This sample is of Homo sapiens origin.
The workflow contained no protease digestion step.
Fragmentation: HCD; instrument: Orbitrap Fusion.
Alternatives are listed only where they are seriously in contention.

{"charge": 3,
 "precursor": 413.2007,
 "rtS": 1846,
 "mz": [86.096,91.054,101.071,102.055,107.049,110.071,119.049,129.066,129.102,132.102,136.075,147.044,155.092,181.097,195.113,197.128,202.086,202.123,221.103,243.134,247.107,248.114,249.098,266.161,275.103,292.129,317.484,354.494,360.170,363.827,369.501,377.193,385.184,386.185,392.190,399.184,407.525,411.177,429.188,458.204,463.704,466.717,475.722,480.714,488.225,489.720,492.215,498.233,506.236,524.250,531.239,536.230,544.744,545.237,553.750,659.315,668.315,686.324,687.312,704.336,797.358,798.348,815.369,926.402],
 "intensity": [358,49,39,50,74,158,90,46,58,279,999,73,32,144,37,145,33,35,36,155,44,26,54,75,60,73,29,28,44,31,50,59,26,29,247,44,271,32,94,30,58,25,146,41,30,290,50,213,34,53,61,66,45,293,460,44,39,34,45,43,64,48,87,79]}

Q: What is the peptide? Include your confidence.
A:
* YQHKEEYQL, 99%

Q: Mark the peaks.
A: 136.075 [imm. Y], 553.750 [b8++], 86.096 [imm. L/I], 545.237 [b8-NH3++], 489.720 [b7++], 132.102 [y1+], 407.525 [p-NH3+++], 110.071 [imm. H], 243.134 [y2-NH3+], 429.188 [b3+], 815.369 [b6+], 266.161 [int HK], 292.129 [b2+], 797.358 [b6-H2O+], 275.103 [b2-NH3+], 524.250 [int HKEE], 102.055 [imm. E], 798.348 [b6-NH3+], 544.744 [b8-H2O++], 399.184 [b6-H2O++], 480.714 [b7-H2O++], 101.071 [imm. Q], 668.315 [b5-H2O+], 686.324 [b5+], 411.177 [b3-H2O+]